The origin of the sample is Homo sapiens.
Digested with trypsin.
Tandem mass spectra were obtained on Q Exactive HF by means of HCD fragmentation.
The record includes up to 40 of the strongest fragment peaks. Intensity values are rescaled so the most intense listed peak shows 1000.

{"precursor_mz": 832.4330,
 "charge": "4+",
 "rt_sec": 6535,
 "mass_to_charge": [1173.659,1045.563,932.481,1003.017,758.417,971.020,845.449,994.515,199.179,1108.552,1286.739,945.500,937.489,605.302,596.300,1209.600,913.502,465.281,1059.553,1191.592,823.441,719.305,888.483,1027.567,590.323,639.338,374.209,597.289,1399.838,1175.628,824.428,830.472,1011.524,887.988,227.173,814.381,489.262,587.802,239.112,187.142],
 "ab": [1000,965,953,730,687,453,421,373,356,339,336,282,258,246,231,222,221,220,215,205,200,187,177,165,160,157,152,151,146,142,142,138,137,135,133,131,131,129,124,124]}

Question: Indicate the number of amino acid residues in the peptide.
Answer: Residue count: 30.

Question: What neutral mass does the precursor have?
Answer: 3325.703 Da; that is (m/z − 1.00728) times 4.

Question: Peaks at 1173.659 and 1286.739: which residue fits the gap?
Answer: The interval measures 113.080 and matches leucine or isoleucine (L/I), residue mass 113.084.

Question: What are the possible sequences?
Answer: IITHPNFNGNTLDN[+0.9840]DIM[+15.9949]LIKLSSPATLNSR 98%

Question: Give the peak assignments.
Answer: y5 (590.32), y7 +PA (758.42), y8 +S (845.45), y9 +S (932.48), y10 +L (1045.56), y11 +K (1173.66), y12 +I (1286.74), y13 +L (1399.84), y15^2 +IM[+15.9949] (830.47), y16^2 +D (887.99), y17^2 +N[+0.9840] (945.50), y18^2 +D (1003.02), y19^2 +L (1059.55), b2 +II (227.17), b4 +TH (465.28), b7 +PNF (823.44), b8 +N (937.49), b9 +G (994.52), b10 +N (1108.55), b11 +T (1209.60), b11^2 (605.30), y10-H2O (1027.57), y17-CH4SO^2 (913.50), y18-CH4SO^2 (971.02), b11-H2O (1191.59), b11-H2O^2 (596.30), a2 (199.18), internal TH (239.11), internal IM[+15.9949]L (374.21), y16^2 13C (888.48)

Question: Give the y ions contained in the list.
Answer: y5, y7, y8, y9, y10, y11, y12, y13, y15, y16, y17, y18 and y19.

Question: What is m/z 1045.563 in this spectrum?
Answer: m/z 1045.563 corresponds to y10, i.e. the last 10 residues (LSSPATLNSR), charge 1+.